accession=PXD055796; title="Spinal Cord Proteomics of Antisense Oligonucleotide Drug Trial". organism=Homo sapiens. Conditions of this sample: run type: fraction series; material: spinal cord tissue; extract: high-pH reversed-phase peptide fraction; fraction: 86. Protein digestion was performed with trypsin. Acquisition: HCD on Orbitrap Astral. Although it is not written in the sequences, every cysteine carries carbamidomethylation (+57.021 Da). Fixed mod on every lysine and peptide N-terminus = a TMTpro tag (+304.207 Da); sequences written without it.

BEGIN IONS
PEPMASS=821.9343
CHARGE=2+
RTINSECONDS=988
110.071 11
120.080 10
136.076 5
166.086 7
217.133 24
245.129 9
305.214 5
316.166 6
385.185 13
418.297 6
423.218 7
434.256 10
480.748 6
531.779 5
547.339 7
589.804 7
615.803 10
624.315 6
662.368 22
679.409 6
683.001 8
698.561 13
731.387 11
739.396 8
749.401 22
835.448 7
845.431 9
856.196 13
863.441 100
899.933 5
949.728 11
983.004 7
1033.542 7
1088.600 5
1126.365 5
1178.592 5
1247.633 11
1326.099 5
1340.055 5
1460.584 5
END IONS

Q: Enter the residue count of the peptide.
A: A total of 12 residues.

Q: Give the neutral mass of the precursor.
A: A neutral mass of 1641.854 Da follows from (m/z − 1.00728) × 2.

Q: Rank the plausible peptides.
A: ELDSNPFASLVF - confident

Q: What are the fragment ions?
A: immonium F (120.08); y1 (166.09); internal PF-28 (217.13); internal PF (245.13); cleaved tag (305.21); internal PFA (316.17); b1 (434.26); b2 (547.34); b3 (662.37); b4-18 (731.39); b4 (749.40); a5 (835.45); b5-18 (845.43); b5 (863.44); b8 (1178.59); b9-18 (1247.63)

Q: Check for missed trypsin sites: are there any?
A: None were missed.